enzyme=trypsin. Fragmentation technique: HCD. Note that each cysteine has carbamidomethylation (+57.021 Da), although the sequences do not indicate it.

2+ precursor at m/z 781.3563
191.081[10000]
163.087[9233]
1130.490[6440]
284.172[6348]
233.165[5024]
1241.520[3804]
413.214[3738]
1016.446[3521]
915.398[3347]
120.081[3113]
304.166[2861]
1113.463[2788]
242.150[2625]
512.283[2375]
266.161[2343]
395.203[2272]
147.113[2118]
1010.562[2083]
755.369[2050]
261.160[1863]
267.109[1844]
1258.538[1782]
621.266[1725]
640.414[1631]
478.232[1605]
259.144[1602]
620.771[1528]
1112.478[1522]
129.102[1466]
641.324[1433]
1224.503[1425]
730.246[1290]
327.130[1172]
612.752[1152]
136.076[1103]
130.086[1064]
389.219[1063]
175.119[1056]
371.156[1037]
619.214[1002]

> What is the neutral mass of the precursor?
1560.698 Da, from (m/z − 1.00728) × 2.

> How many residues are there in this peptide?
12 amino acid residues.

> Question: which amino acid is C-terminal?
Lysine, i.e. K.

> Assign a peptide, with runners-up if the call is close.
[Carbamyl]-FIQNTCNEVEHK
How sure: almost certain

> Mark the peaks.
147.113 = y1, 284.172 = y2, 413.214 = y3, 512.283 = y4, 641.324 = y5, 755.369 = y6, 915.398 = y7, 1016.446 = y8, 1130.490 = y9, 1258.538 = y10, 191.081 = b1, 304.166 = b2, 129.102 = y1-18, 130.086 = y1-17, 266.161 = y2-18, 395.203 = y3-18, 1112.478 = y9-18, 1113.463 = y9-17, 1241.520 = y10-17, 620.771 = y10-18^2+, 621.266 = y10-17^2+, 163.087 = a1, 242.150 = int IQ, 267.109 = int EH, 120.081 = imm. F

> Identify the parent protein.
Nesprin-2 (SYNE2, Q8WXH0), residues 2930 to 2941.

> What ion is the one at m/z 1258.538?
m/z 1258.538 is due to y10, that is, the last 10 residues (QNTCNEVEHK), charge 1+.

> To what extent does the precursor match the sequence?
The expected m/z is 781.3568, making the error -0.7 ppm.